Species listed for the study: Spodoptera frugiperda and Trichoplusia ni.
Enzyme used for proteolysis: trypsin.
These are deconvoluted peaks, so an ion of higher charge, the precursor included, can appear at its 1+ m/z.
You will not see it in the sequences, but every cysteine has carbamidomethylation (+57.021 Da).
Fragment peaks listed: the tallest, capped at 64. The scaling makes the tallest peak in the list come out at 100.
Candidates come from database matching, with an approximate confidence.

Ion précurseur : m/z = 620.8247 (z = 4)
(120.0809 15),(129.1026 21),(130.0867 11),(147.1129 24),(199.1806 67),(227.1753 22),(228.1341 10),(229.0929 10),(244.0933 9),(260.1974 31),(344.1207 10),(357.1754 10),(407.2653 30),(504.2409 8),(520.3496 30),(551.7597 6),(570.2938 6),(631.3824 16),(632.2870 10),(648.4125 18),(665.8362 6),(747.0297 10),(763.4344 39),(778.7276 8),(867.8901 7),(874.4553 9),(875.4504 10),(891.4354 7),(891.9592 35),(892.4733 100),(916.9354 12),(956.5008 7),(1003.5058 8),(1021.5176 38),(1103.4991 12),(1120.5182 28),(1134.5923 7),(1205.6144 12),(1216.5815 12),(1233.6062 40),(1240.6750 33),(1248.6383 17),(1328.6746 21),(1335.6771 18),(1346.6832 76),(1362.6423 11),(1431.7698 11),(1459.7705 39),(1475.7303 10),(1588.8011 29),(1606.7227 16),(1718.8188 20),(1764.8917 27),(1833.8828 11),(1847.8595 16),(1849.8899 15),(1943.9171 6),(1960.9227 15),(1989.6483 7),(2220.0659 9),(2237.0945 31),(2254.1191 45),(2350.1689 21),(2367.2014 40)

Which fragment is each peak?
y1 +K at 147.1129, y2 +L at 260.1974, y3 +F at 407.2653, y4 +L at 520.3496, y5 +Q at 648.4125, y6 +D at 763.4344, y7 +E at 892.4733, y8 +E at 1021.5176, y9 +L at 1134.5923, y10 +N at 1248.6383, y11 +S at 1335.6771, y15^2 at 891.9592, y19 at 2254.1191, y20 +L at 2367.2014, b2 +LL at 227.1753, b5 +NND at 570.2938, b12 at 1346.6832, b13 +L at 1459.7705, b14 +E at 1588.8011, b16^2 +ED at 916.9354, b17 +Q at 1960.9227, b20^3 +LFL at 778.7276, y1-18 at 129.1026, y1-17 at 130.0867, y5-17 at 631.3824, y7-18 at 874.4553, y7-17 at 875.4504, y8-18 at 1003.5058, y15-18 at 1764.8917, y19-17 at 2237.0945, y20-17 at 2350.1689, b12-18 at 1328.6746, b17-17 at 1943.9171, a2 at 199.1806, a13 at 1431.7698, LN internal at 228.1341, NN internal at 229.0929, DQ internal at 244.0933, NND internal at 344.1207, NLE internal at 357.1754, immonium F at 120.0809

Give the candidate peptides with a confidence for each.
LLNNDKPVNHSNLEEDQLFLK
Certainty: 99%
Other contenders: nothing close

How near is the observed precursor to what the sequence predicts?
Referenced to the computed m/z of 620.8250, the error is -0.4 ppm.